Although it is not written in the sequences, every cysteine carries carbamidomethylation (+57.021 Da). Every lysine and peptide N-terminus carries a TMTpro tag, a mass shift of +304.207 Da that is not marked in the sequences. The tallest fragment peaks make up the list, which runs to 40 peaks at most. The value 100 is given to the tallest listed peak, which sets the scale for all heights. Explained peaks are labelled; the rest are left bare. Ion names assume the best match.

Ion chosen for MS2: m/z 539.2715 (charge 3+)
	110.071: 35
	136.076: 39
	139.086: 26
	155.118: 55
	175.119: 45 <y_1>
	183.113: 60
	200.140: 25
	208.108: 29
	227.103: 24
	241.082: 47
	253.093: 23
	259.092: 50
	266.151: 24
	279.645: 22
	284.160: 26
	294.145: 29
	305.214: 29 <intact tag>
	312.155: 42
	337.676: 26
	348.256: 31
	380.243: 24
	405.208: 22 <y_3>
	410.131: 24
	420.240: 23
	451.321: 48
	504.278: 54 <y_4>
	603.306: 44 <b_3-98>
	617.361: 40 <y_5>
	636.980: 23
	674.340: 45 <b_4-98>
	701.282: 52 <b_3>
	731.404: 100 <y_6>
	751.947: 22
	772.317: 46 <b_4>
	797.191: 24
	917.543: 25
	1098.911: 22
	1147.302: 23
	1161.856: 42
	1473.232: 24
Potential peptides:
- S[+79.9663]DNALNLVTER | 0.98
PTMs: phosphorylation on S1
Molecular formula: C58[13C]7H112N17[15N]2O26P
Mass error: -0.8 ppm
Matched intensity: 34%
Backbone bonds with an ion: 7 of 10
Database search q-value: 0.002
Species: Rattus norvegicus
Precursor neutral mass: 1614.793 Da
Stretches of unproven order: S1-N3, T9-E10

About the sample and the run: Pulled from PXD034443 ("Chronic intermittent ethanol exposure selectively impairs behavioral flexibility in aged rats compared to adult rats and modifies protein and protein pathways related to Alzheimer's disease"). Organism(s): Rattus norvegicus. Recorded for this sample: material: hippocampus; time: young adult (8 weeks old at start); extract: phosphopeptide enrichment; tmt mix: ethanol gavage and water gavage rats; fraction: 10. Digested with trypsin. The measurements were made on Q Exactive HF.